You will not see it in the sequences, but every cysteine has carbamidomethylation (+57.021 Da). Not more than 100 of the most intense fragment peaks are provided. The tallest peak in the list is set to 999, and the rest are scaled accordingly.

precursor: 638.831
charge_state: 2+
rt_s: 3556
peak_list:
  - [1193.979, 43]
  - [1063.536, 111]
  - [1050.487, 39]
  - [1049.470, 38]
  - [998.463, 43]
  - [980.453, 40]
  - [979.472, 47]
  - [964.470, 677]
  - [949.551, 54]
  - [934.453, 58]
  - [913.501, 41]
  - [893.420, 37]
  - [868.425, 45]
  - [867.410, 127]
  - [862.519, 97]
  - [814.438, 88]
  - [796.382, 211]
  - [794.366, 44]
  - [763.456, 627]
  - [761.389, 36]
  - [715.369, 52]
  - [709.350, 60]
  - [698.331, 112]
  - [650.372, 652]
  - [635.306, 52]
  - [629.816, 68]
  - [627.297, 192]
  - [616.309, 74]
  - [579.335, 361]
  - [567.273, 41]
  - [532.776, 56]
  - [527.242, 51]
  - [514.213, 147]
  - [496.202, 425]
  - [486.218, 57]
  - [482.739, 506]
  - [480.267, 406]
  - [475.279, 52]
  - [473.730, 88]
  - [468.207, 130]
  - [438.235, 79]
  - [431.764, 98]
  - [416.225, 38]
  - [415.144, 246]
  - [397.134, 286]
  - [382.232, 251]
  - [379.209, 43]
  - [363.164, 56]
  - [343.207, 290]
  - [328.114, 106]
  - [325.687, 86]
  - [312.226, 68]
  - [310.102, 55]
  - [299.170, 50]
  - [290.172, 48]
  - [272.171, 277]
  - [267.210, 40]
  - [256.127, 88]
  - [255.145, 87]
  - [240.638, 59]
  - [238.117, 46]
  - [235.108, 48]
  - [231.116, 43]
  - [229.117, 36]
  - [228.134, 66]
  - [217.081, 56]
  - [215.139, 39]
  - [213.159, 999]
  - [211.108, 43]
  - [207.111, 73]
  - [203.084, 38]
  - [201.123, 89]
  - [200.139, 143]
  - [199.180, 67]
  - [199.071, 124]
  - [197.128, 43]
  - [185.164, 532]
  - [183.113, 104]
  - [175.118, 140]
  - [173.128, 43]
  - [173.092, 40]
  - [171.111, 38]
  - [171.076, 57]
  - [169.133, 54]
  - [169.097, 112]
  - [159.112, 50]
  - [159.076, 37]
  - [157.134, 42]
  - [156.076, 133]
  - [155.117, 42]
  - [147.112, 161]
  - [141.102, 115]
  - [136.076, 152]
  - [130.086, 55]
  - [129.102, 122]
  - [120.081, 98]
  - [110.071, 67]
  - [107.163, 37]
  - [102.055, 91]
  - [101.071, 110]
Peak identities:
| m/z | ion |
|---|---|
| 175.118 | y1 |
| 272.171 | y2 |
| 343.207 | y3 |
| 480.267 | y4 |
| 579.335 | y5 |
| 650.372 | y6 |
| 325.687 | y6 2+ |
| 763.456 | y7 |
| 382.232 | y7 2+ |
| 862.519 | y8 |
| 431.764 | y8 2+ |
| 949.551 | y9 |
| 475.279 | y9 2+ |
| 199.071 | b2 |
| 328.114 | b3 |
| 415.144 | b4 |
| 514.213 | b5 |
| 627.297 | b6 |
| 698.331 | b7 |
| 934.453 | b9 |
| 255.145 | y2-NH3 |
| 310.102 | b3-H2O |
| 397.134 | b4-H2O |
| 496.202 | b5-H2O |
| 171.076 | a2 |
| 486.218 | a5 |
| 141.102 | int AP-CO |
| 169.097 | int AP |
| 171.111 | int AV |
| 217.081 | int SE |
| 379.209 | int AVHA |
| 101.071 | Imm-Q |
| 102.055 | Imm-E |
| 110.071 | Imm-H |
Peptide candidates: {"(-17.03)-QSESVLAVHAPR": "90%"}
Modifications: cyclisation to pyroglutamate on the N-terminus
Calculated monoisotopic mass: 1275.6571 Da
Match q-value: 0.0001
Neutral mass: 1275.647 Da
Residues whose order the peaks leave open: Q1-S2
Probably mixed in: LVVPASAAEGYAK, 2+, precursor 638.35. Ions: y1 147.112, b2 213.159, b3 312.226, y4 438.235, y5 567.273, y7 709.350, y8 796.382, y10 964.470, y11 1063.536

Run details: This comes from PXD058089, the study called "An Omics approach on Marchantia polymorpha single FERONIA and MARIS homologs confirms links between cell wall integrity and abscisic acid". The sample derives from Marchantia polymorpha. Experimental condition: run type: fraction series; material: thallus with rhizoids; pooled conditions: Tak-1, Tak-2, Mpfer-1, Mpmri-1; extract: strong cation exchange fractionation; fraction: SCX fraction 5. Digestion protease: trypsin. Measured on Q Exactive Plus (HCD).